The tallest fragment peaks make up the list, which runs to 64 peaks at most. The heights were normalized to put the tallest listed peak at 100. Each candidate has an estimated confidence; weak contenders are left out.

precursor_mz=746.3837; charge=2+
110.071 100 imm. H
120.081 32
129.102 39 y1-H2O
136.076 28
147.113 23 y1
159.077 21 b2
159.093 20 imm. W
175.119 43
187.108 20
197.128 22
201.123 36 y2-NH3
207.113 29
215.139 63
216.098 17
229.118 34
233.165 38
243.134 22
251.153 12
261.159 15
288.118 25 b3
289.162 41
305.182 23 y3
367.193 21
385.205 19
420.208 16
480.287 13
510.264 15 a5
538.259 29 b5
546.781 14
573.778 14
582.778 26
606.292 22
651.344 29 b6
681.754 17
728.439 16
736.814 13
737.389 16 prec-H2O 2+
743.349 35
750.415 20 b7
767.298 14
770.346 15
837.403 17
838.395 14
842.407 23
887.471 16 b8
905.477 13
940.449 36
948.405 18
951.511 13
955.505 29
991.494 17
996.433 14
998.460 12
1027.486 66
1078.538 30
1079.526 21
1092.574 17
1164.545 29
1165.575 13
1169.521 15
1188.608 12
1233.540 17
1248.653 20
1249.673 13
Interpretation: SAELHLVHWNSAK - secure
Precursor mass error: -6.8 ppm
Intensity explained: 27%
Bond coverage: 8 of 12
Neutral mass: 1490.753 Da
Stretches of unproven order: S1-A2, L4-H5, W9-N10, S11-A12

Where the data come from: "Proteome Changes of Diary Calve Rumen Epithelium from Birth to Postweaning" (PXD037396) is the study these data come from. Source organism: Bos taurus. Proteins were cut into peptides with trypsin. The spectra come from Q Exactive HF, and fragmentation was by HCD.